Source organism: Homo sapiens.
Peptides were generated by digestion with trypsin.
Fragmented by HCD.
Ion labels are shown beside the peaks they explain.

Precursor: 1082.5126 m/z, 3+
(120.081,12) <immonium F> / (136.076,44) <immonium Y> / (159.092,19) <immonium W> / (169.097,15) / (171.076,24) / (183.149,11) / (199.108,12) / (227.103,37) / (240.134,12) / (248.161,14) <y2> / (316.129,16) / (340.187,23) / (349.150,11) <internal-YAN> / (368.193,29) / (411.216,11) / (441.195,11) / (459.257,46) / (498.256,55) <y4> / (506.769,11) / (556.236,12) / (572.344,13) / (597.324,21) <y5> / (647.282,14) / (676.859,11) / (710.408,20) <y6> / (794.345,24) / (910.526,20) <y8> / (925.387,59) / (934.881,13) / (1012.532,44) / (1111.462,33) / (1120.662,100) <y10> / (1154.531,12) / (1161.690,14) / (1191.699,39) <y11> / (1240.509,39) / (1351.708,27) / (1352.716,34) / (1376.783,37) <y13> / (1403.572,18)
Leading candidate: [Acetyl]-EYANQFMWEYSTNYGQAPLSLLVSYTK (90%)
Modified residues: acetylation on the N-terminus | Monoisotopic mass: 3244.5063 Da | Explained intensity: 39% | Protein match: Vitamin D-binding protein (GC, P02774) | Organism: Homo sapiens | Order not shown by the fragments: E1-Y14, G15-Q16, P18-L19, S20-L21, S24-Y25, T26-K27